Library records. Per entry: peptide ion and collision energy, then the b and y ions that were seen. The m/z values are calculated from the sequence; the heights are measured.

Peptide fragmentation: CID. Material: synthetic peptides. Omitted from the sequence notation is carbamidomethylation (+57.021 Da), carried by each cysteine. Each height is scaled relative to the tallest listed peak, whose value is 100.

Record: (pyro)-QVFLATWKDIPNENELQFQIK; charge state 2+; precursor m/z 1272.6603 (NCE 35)
358.1761 1 b3
471.2602 8 b4
535.3239 5 y4
542.2973 6 b5
643.3450 7 b6
663.3824 4 y5
680.3488 2 y11(2+)
698.8666 1 b12(2+)
776.4665 5 y6
829.4243 2 b7
858.4518 4 y14(2+)
884.9307 1 b15(2+)
905.5091 2 y7
951.4915 5 y15(2+)
957.5193 1 b8
1002.0153 2 y16(2+)
1019.5520 8 y8
1037.5338 4 y17(2+)
1072.5463 37 b9
1079.0363 3 b18(2+)
1094.0758 2 y18(2+)
1148.5946 3 y9
1167.6101 6 y19(2+)
1185.6302 41 b10
1359.6903 100 y11
1396.7260 2 b12
1472.7744 18 y12
1525.7686 2 b13
1587.8013 23 y13
1639.8115 1 b14
1715.8962 11 y14
1768.8541 1 b15
1881.9381 2 b16
1901.9756 4 y15

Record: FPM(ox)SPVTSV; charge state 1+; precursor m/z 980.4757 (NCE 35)
392.1638 4 b3
405.2344 2 y4
479.1959 43 b4
502.2871 63 y5
576.2487 9 b5
589.3192 36 y6
675.3171 100 b6
736.3546 11 y7
776.3647 52 b7
833.4073 33 y8
863.3968 100 b8

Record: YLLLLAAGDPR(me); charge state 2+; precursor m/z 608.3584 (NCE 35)
189.1346 3 y1
277.1547 8 b2
286.1874 100 y2
390.2387 14 b3
401.2143 10 y3
458.2358 60 y4
470.2847 4 y9(2+)
503.3228 28 b4
529.2729 39 y5
600.3100 51 y6
616.4069 12 b5
687.4440 36 b6
713.3940 32 y7
758.4811 65 b7
815.5026 19 b8
826.4781 11 y8
930.5295 68 b9
939.5622 9 y9

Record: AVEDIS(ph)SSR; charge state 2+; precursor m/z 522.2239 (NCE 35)
171.1128 38 b2
175.1190 10 y1
258.5943 3 y4(2+)
262.1510 6 y2
300.1554 17 b3
315.1364 2 y5(2+)
349.1830 10 y3
372.6498 11 y6(2+)
415.1823 23 b4
437.1711 71 y7(2+)
486.7053 15 y8(2+)
516.1814 38 y4
528.2664 6 b5
629.2654 15 y5
695.2648 1 b6
744.2924 56 y6
782.2968 2 b7
869.3288 3 b8
873.3350 100 y7

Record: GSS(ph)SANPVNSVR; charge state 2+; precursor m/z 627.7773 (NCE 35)
274.1874 4 y2
312.0591 2 b3
336.1954 4 y6(2+)
361.2194 14 y3
393.2169 2 y7(2+)
399.0912 1 b4
470.1283 5 b5
472.2514 3 y9(2+)
475.2623 19 y4
555.7506 4 y10(2+)
574.3307 5 y5
584.1712 34 b6
599.2666 12 y11(2+)
671.3835 100 y6
780.2924 4 b8
785.4265 39 y7
856.4636 7 y8
894.3353 5 b9
943.4955 6 y9
1080.4358 3 b11

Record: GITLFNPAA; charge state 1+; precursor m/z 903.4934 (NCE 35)
258.1448 3 y3
372.1878 26 y4
385.2445 7 b4
519.2562 11 y5
532.3130 16 b5
632.3402 10 y6
646.3559 100 b6
733.3879 54 y7
743.4086 11 b7
814.4457 57 b8

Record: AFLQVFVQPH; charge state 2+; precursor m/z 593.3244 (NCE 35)
219.1128 11 b2
253.1295 34 y2
314.1661 2 y5(2+)
332.1969 12 b3
363.7003 18 y6(2+)
381.1881 43 y3
427.7296 8 y7(2+)
460.2554 15 b4
480.2565 35 y4
484.2716 42 y8(2+)
557.8058 4 y9(2+)
559.3239 58 b5
627.3250 100 y5
706.3923 28 b6
726.3933 49 y6
805.4607 82 b7
854.4519 26 y7
933.5193 44 b8
967.5359 8 y8
1030.5720 1 b9